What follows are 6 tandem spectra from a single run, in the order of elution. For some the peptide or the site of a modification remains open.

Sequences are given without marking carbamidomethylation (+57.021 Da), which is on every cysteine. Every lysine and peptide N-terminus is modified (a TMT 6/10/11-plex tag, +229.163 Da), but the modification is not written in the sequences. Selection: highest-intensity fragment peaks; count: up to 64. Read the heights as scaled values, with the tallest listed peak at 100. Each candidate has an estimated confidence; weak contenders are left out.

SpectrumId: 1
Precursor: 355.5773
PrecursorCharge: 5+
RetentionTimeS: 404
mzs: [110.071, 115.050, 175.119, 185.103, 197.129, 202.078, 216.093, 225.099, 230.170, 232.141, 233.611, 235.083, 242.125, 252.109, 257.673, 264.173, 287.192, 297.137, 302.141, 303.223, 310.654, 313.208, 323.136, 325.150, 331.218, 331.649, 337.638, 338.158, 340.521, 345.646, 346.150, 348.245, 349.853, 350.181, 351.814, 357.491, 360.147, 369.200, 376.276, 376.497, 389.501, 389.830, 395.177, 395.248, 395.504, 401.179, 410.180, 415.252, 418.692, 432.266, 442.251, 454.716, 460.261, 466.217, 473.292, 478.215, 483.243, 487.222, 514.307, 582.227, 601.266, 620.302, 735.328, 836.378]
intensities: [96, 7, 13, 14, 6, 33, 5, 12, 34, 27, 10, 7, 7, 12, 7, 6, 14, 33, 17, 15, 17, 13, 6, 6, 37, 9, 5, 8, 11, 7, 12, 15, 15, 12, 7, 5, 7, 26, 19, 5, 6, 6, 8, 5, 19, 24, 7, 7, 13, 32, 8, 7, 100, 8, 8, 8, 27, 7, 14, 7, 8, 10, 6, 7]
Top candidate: TEIGGNHTDHNHGR 99%
Modified residues: only the fixed ones
Formula: C69[13C]4H113N26[15N]O25
Protein: Galactokinase (EU348_03985, A0A411DJ34)
Residues: 62-75
Matched peaks: immonium H 110.071, GG internal 115.050, y1 175.119, y3++ 185.103, cleaved tag 230.170, y2 232.141, y4-NH3++ 233.611, y4++ 242.125, NH internal 252.109, y5-NH3++ 302.141, a1 303.223, y5++ 310.654, y8+++ 325.150, b1 331.218, y3 369.200, y11+++ 401.179, y7-NH3++ 410.180, y7++ 418.692, a2 432.266, b2-H2O 442.251, b2 460.261, y4-NH3 466.217, y8-H2O++ 478.215, y4 483.243, y8++ 487.222, y11++ 601.266, y5 620.302, y6 735.328, y7 836.378

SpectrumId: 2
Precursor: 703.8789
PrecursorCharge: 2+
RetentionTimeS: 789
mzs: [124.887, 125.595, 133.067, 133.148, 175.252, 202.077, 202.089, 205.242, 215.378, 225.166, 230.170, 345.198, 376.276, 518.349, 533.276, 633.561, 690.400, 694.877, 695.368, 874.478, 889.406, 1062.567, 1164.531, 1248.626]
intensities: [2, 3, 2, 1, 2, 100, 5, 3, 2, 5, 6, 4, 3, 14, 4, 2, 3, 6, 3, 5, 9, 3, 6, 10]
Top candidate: unidentified

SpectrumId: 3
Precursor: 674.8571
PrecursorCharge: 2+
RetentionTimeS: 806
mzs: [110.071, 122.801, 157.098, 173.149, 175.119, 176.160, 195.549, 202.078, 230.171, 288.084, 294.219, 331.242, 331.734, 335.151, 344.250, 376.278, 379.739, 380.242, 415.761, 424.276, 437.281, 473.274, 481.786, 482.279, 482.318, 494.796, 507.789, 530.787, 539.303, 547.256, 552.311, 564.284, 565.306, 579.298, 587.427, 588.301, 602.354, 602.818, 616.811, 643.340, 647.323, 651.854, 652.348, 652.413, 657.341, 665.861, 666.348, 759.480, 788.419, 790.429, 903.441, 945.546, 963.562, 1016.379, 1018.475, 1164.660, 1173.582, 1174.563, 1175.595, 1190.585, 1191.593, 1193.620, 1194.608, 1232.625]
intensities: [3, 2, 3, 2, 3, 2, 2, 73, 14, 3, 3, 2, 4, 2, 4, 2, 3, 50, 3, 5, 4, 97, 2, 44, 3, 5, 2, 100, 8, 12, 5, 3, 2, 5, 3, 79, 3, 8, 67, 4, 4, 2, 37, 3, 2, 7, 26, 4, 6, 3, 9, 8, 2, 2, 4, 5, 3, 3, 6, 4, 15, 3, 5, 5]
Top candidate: no confident match

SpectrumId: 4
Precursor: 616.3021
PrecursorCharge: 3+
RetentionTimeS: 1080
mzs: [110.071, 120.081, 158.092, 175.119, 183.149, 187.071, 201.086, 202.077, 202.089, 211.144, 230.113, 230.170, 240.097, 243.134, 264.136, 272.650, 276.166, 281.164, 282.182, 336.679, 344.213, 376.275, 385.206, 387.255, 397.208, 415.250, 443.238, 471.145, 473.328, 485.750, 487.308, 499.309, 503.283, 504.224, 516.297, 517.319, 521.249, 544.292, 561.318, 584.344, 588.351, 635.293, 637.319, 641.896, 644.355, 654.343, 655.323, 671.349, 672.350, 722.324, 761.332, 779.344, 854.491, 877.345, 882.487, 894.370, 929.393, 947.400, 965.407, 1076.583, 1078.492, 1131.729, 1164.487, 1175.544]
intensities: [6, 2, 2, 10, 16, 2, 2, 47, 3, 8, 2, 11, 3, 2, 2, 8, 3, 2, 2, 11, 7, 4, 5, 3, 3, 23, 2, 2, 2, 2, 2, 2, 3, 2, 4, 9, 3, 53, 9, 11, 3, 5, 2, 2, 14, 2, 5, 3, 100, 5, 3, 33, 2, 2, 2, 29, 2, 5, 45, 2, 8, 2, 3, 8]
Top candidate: NAEQPLADGSNNMTR 99%
Modified residues: only the fixed ones
Formula: C71[13C]4H124N23[15N]O28S
Matched peaks: y1-NH3 158.092, y1 175.119, PL-CO internal 183.149, AD internal 187.071, AE internal 201.086, PL internal 211.144, cleaved tag 230.170, y2 276.166, PLA internal 282.182, b1 344.213, a2 387.255, PLAD internal 397.208, b2 415.250, y4-NH3 504.224, a3 516.297, y4 521.249, b3 544.292, y5 635.293, a4 644.355, b4-H2O 654.343, b4-NH3 655.323, b4 672.350, y6 722.324, y7-H2O 761.332, y7 779.344, a6 854.491, y8-NH3 877.345, b6 882.487, y8 894.370, y9-H2O 947.400, y9 965.407, y10 1078.492, y11 1175.544

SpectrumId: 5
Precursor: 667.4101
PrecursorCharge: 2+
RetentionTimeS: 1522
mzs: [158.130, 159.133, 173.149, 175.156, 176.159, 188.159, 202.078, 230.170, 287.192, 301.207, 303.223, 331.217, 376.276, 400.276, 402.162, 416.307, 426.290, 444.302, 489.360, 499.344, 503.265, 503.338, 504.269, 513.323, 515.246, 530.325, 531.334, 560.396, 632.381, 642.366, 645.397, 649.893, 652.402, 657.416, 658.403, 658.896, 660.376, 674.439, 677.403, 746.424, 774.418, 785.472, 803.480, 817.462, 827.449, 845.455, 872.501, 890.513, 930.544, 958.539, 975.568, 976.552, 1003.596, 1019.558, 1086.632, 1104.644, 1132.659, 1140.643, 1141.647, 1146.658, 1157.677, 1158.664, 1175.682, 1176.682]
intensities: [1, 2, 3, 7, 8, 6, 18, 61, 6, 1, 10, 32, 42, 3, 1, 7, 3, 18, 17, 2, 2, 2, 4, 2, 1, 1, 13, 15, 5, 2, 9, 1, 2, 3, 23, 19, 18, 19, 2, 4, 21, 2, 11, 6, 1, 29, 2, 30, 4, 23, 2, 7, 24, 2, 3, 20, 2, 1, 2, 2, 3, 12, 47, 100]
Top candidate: TLSENALK 98%
Modified residues: only the fixed ones
Formula: C53[13C]8H106N12[15N]2O18
Protein: HTH cro/C1-type domain-containing protein (EU348_12830, A0A411DNR7)
Residues: 108-115
Matched peaks: cleaved tag 230.170, a1 303.223, b1 331.217, y1 376.276, SENA internal 402.162, a2 416.307, b2-H2O 426.290, b2 444.302, y2 489.360, a3 503.338, b3-H2O 513.323, b3 531.334, y3 560.396, a4 632.381, b4-H2O 642.366, y4-NH3 657.416, parent-H2O++ 658.403, parent-NH3++ 658.896, b4 660.376, y4 674.439, a5 746.424, b5 774.418, y5-H2O 785.472, y5 803.480, a6 817.462, b6-H2O 827.449, b6 845.455, y6-H2O 872.501, y6 890.513, a7 930.544, b7 958.539, y7 1003.596

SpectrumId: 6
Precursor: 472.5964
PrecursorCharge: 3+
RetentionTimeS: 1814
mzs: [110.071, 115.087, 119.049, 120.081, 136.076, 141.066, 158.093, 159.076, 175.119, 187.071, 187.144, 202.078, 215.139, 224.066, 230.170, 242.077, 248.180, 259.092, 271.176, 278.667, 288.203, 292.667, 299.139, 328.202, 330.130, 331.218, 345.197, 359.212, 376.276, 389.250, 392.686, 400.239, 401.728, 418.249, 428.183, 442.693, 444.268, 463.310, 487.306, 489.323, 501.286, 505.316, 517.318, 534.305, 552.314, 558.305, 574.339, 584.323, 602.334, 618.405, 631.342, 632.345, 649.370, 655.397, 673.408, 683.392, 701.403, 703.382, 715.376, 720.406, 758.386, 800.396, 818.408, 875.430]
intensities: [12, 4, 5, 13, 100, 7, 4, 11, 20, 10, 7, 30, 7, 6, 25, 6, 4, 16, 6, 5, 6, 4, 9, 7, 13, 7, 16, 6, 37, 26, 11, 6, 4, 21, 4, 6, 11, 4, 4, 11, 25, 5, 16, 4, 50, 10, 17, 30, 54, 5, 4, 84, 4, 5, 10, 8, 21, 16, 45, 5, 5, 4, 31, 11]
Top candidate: DVGTVYYTIR 99%
Modified residues: only the fixed ones
Formula: C62[13C]4H103N14[15N]O19
Protein: CinA-like protein (EU348_16590, A0A411DQQ3)
Residues: 368-377
Matched peaks: immonium Y 136.076, GT-H2O internal 141.066, y1-NH3 158.093, GT internal 159.076, y1 175.119, TI-CO internal 187.144, TI internal 215.139, cleaved tag 230.170, y2-NH3 271.176, y2 288.203, b1 345.197, y3 389.250, YYT internal 428.183, b2 444.268, b3 501.286, y4-H2O 534.305, y4 552.314, a4 574.339, b4-H2O 584.323, b4 602.334, a5 673.408, b5-H2O 683.392, b5 701.403, y5 715.376

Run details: Sample species: Chryseobacterium sp. P567. Experimental condition: strain: WX1; material: cells; time: 24 h; medium: doxycycline degradation medium. Proteolytic enzyme: trypsin. Instrument used: Orbitrap Exploris 480. Fragmentation used: HCD.